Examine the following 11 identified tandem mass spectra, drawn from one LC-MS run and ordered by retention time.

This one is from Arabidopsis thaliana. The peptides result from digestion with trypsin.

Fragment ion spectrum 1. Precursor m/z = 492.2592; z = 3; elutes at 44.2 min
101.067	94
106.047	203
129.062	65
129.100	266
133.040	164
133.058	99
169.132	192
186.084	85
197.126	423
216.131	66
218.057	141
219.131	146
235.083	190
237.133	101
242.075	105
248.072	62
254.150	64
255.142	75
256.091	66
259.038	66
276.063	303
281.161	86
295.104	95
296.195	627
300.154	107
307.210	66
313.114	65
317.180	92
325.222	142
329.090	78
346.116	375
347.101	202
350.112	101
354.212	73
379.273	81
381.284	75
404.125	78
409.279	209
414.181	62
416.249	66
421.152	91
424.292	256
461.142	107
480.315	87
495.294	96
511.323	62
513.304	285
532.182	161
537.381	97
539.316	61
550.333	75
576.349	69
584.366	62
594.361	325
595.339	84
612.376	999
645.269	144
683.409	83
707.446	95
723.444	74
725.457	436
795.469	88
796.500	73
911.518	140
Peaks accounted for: 219.131 -> y2, 296.195 -> internal-PVV, 300.154 -> b3-NH3, 317.180 -> b3, 325.222 -> internal-KPV, 346.116 -> internal-C[+57.0215]GQ, 347.101 -> internal-ADC[+57.0215], 404.125 -> internal-ADC[+57.0215]G, 409.279 -> internal-PVVI, 424.292 -> internal-KPVV, 461.142 -> internal-DC[+57.0215]GQ, 480.315 -> internal-PVVIA, 495.294 -> b5-H2O, 513.304 -> b5, 594.361 -> b6-H2O, 595.339 -> b6-NH3, 612.376 -> b6, 707.446 -> b7-H2O, 725.457 -> b7, 796.500 -> b8, 911.518 -> b9
Candidate: TSKPVVIADC[+57.0215]GQIS [0.99]
Modified residues: carbamidomethylation on C10
Precursor error: +4.1 ppm
Observed mass: 1473.756 Da
Residues whose order the peaks leave open: T1-K3, P4-V5, C10-Q12, I13-S14

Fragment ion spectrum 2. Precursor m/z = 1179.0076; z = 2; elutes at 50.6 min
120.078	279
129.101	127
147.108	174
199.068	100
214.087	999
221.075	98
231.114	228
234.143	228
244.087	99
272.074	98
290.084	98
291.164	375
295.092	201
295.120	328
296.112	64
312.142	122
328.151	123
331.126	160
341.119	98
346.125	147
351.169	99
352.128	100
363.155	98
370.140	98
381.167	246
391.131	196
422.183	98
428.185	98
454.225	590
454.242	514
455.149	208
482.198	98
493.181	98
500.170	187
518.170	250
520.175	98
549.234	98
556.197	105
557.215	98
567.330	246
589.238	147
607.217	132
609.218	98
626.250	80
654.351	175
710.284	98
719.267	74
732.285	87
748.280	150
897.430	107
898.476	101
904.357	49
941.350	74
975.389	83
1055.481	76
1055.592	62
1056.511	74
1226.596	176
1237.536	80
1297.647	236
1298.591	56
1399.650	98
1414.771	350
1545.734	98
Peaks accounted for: 129.101 -> y1-H2O, 231.114 -> b2-CH4SO, 234.143 -> y2, 291.164 -> y3, 454.225 -> y4, 455.149 -> b3, 654.351 -> y6, 897.430 -> y9, 1055.481 -> y11, 1545.734 -> y16
Candidate: FM[+15.9949]C[+57.0215]QGGDFTAGNGTGGESIYGSK [0.90]
Modified residues: oxidation on M2 and carbamidomethylation on C3
Precursor error: +11.5 ppm
Observed mass: 2356.001 Da
Residues whose order the peaks leave open: F1-C3, Q4-D7, F8-N12, G13-T14, G15-E17, S18-I19, S22-K23

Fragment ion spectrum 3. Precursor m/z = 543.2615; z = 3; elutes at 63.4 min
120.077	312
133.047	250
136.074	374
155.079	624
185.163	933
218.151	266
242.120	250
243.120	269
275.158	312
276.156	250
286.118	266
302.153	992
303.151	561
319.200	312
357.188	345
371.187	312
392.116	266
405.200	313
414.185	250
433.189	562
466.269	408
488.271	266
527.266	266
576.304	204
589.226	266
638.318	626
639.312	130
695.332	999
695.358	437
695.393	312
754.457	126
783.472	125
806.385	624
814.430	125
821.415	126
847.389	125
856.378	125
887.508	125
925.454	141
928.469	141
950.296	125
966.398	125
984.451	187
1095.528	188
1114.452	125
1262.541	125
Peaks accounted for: 185.163 -> a2, 218.151 -> y2, 302.153 -> internal-PGF, 319.200 -> y3, 433.189 -> internal-PGFM, 466.269 -> y4, 638.318 -> y6, 695.332 -> y7, 966.398 -> y9-NH3, 1114.452 -> y10
Candidate: VIPGFMC[+57.0215]QGGDFTAK [0.90]
Modified residues: carbamidomethylation on C7
Precursor error: +5.7 ppm
Observed mass: 1626.763 Da
Residues whose order the peaks leave open: V1-F5, M6-Q8, G10-D11, A14-K15

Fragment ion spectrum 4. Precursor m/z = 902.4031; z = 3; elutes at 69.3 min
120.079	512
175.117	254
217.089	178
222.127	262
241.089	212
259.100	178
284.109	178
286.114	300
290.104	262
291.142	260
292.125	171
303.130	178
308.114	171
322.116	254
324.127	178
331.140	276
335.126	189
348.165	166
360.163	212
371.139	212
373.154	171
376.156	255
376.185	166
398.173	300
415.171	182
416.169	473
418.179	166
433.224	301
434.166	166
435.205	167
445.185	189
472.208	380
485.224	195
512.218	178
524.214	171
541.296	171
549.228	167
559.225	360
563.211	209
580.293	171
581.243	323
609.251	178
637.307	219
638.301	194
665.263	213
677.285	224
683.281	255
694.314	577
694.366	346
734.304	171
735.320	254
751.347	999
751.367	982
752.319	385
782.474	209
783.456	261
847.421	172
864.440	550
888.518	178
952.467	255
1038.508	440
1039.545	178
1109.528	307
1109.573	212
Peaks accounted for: 120.079 -> immonium F, 175.117 -> y1, 445.185 -> b6-H2O, 580.293 -> y6, 637.307 -> y7, 665.263 -> b8-H2O, 683.281 -> b8, 694.314 -> y8, 751.347 -> y9, 847.421 -> y10-NH3, 864.440 -> y10, 1038.508 -> y12, 1109.528 -> y13
Candidate: GGGGSFGYSYGGGSGGGFSASSLGGGFGGGSR [0.90]
Modified residues: none
Precursor error: +12.4 ppm
Observed mass: 2704.187 Da
Residues whose order the peaks leave open: G1-Y8, S9-S19, F27-S31

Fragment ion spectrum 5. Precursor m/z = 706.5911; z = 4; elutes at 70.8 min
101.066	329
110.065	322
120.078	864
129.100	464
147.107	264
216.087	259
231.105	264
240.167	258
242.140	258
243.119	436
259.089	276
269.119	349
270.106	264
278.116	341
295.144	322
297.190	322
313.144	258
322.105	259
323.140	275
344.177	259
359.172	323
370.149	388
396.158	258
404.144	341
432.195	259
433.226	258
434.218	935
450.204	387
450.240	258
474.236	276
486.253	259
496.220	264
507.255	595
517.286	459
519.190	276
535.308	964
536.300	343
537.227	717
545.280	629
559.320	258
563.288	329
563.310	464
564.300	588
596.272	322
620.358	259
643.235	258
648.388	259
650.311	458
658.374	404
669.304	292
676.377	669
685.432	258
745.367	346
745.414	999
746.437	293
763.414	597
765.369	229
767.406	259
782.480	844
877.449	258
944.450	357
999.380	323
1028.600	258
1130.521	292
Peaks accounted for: 120.078 -> immonium F, 129.100 -> y1-H2O, 269.119 -> y4²⁺, 432.195 -> b5-H2O, 450.204 -> b5, 474.236 -> b10-H2O²⁺, 537.227 -> y4, 545.280 -> b6-H2O, 563.288 -> b6, 650.311 -> y5, 658.374 -> b7-H2O, 676.377 -> b7, 763.414 -> b8, 944.450 -> y7
Candidate: HTGPGILSMANAGANTNGSQFFIC[+57.0215]TEK [0.90]
Modified residues: carbamidomethylation on C24
Precursor error: +8.4 ppm
Observed mass: 2822.335 Da
Residues whose order the peaks leave open: H1-G5, M9-Q20, C24-K27

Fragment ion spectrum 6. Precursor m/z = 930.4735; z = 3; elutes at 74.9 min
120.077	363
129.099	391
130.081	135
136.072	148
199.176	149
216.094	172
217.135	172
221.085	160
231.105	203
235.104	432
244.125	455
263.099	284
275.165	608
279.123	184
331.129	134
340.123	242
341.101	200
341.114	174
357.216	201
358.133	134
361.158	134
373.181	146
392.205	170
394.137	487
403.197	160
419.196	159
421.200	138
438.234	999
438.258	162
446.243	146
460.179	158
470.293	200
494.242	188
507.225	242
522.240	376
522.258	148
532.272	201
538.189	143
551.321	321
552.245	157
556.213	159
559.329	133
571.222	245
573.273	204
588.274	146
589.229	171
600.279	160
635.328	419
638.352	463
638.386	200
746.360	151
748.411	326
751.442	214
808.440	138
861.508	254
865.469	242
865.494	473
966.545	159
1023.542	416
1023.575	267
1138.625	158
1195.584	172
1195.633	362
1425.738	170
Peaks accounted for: 357.216 -> internal-IKD, 358.133 -> internal-QGGD, 438.234 -> y4, 470.293 -> b4, 507.225 -> internal-DFMI, 522.240 -> internal-KDFM, 551.321 -> y5, 638.352 -> y6, 748.411 -> b6, 751.442 -> y7, 865.469 -> y9, 1023.542 -> y11
Candidate: IIKDFMIQGGDFTEGNGTGGISIYGAK [0.90]
Modified residues: none
Precursor error: +8.8 ppm
Observed mass: 2788.399 Da
Residues whose order the peaks leave open: I1-D4, F5-M6, I7-N16, G17-T18, Y24-K27

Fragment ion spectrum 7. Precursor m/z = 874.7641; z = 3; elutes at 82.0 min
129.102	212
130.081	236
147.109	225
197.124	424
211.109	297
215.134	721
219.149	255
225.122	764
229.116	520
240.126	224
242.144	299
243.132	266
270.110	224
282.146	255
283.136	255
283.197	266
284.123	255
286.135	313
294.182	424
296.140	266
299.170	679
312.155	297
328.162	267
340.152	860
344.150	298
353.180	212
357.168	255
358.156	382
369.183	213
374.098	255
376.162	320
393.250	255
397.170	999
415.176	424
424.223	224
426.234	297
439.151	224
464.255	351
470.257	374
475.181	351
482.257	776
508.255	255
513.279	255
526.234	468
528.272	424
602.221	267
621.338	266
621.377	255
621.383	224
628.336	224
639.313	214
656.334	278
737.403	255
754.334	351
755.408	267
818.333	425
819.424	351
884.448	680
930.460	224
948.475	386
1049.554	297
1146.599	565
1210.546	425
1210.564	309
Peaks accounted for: 129.102 -> y1-H2O, 225.122 -> b2-H2O, 243.132 -> b2, 294.182 -> y2, 299.170 -> internal-GIQ, 340.152 -> b3-H2O, 358.156 -> b3, 393.250 -> y3, 397.170 -> b4-H2O, 415.176 -> b4, 528.272 -> b5, 656.334 -> b6, 755.408 -> b7, 819.424 -> y7-CH4SO, 884.448 -> b8, 1210.564 -> y10
Candidate: ELDGIQVELQATDPTEM[+15.9949]DLDVFK [0.90]
Modified residues: oxidation on M17
Precursor error: +10.9 ppm
Observed mass: 2621.270 Da
Residues whose order the peaks leave open: E1-L2, L9-D13, P14-D20, F22-K23

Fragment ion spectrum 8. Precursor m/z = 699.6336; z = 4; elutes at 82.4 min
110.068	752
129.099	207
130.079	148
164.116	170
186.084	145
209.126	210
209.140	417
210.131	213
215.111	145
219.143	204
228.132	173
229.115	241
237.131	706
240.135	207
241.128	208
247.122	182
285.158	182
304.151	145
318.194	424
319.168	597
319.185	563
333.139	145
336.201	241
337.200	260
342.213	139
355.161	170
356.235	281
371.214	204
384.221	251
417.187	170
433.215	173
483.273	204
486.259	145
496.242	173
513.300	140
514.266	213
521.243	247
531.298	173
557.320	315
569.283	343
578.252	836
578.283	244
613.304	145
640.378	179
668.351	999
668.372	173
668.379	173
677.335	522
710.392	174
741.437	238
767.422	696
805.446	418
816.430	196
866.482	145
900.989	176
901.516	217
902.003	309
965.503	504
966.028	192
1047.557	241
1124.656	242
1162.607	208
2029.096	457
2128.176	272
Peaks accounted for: 209.140 -> a2, 215.111 -> y2-NH3, 237.131 -> b2, 285.158 -> internal-GQV, 318.194 -> b3-H2O, 319.168 -> y3, 336.201 -> b3, 384.221 -> b7²⁺, 483.273 -> b4, 486.259 -> internal-DIEK, 514.266 -> internal-RDIE, 578.252 -> y6, 668.351 -> b6, 767.422 -> b7, 866.482 -> b8, 900.989 -> y17²⁺, 965.503 -> y18²⁺, 1047.557 -> y10, 2029.096 -> y19, 2128.176 -> y20
Candidate: HVVFGQVVEGLNVVRDIEKVGSDSGR [0.90]
Modified residues: none
Precursor error: +11.7 ppm
Observed mass: 2794.505 Da
Residues whose order the peaks leave open: H1-V2, G5-Q6, G10-D16, I17-V20, G21-D23, S24-R26

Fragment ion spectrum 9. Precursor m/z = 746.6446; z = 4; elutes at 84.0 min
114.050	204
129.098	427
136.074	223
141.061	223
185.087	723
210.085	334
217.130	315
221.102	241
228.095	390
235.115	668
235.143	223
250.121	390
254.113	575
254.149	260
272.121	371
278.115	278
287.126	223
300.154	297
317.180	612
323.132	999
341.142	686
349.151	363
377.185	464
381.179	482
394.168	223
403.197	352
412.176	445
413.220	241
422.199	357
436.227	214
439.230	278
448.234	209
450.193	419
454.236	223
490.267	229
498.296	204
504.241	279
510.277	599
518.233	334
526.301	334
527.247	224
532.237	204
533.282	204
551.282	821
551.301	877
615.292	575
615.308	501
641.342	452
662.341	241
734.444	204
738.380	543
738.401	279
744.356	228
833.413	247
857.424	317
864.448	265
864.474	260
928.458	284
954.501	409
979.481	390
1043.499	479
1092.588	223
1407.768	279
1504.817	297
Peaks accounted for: 136.074 -> immonium Y, 254.113 -> b3-H2O, 272.121 -> b3, 300.154 -> internal-ALD, 317.180 -> y3-CH4SO, 341.142 -> b4-H2O, 349.151 -> internal-ANY, 381.179 -> y3, 412.176 -> b5-H2O, 413.220 -> internal-PPFA, 439.230 -> internal-PPPF, 454.236 -> y4-CH4SO, 490.267 -> internal-NYVL, 518.233 -> y4, 526.301 -> internal-PPFAL, 615.292 -> y5, 615.308 -> internal-PFALDA, 833.413 -> y15²⁺, 857.424 -> y7, 928.458 -> y8, 979.481 -> y9-CH4SO, 1043.499 -> y9
Candidate: [+42.0106]-AASSAVTANYVLKPPPFALDALEPHM[+15.9949]SK [0.90]
Modified residues: acetylation on the N-terminus and oxidation on M26
Precursor error: +11.1 ppm
Observed mass: 2982.549 Da
Residues whose order the peaks leave open: A1-S3, S4-K13, P14-L19, L22-E23, M26-K28

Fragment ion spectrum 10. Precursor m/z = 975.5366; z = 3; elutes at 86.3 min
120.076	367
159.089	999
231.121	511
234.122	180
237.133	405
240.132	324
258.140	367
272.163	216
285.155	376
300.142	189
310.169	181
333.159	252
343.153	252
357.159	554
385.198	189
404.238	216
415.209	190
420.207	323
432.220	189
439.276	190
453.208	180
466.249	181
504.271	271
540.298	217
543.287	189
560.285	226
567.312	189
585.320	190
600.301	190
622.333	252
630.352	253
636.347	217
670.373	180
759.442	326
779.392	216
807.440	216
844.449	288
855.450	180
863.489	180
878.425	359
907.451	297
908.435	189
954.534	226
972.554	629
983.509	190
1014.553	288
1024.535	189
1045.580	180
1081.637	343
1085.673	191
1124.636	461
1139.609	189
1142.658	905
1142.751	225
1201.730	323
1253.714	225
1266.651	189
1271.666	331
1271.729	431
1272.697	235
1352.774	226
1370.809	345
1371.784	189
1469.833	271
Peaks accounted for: 285.155 -> internal-GQV, 333.159 -> internal-FGQ, 357.159 -> b3-H2O, 504.271 -> y4, 636.347 -> y11²⁺, 759.442 -> y6, 907.451 -> b8-H2O, 908.435 -> b8-NH3, 954.534 -> y8-H2O, 972.554 -> y8, 1024.535 -> b9, 1124.636 -> y10-H2O, 1142.658 -> y10, 1352.774 -> y12-H2O, 1469.833 -> y13
Candidate: TSWLDGKHVVFGQVVEGLNVVRDIEK [0.90]
Modified residues: none
Precursor error: +11.1 ppm
Observed mass: 2923.588 Da
Residues whose order the peaks leave open: T1-V9, V10-Q13, G17-L18, N19-V20, V21-R22, D23-K26

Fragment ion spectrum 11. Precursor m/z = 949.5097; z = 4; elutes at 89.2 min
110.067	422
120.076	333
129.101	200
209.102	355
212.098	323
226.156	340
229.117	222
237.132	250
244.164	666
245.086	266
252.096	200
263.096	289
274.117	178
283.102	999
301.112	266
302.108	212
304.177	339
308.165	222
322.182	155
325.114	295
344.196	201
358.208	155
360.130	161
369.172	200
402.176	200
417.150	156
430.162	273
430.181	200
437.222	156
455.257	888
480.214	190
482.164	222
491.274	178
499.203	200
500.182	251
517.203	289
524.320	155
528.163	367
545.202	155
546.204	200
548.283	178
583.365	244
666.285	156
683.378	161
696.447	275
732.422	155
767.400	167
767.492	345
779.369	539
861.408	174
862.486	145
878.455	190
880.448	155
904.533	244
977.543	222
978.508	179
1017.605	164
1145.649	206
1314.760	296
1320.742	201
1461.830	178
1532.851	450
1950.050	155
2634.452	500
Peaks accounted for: 129.101 -> y1-H2O, 226.156 -> y2-H2O, 244.164 -> y2, 283.102 -> b3-H2O, 301.112 -> b3, 344.196 -> internal-PVF, 358.208 -> y3, 455.257 -> y4, 545.202 -> b5-H2O, 548.283 -> internal-PDVVH, 583.365 -> y5, 696.447 -> y6, 767.492 -> y7, 904.533 -> y8, 1314.760 -> y12, 1461.830 -> y13, 2634.452 -> y23
Candidate: EGNFDLVGNNTPVFFIRDGIQFPDVVHALKPNPK [0.90]
Modified residues: none
Precursor error: +13.6 ppm
Observed mass: 3794.010 Da
Residues whose order the peaks leave open: E1-N3, F4-T11, P12-Q21, P23-V26, P33-K34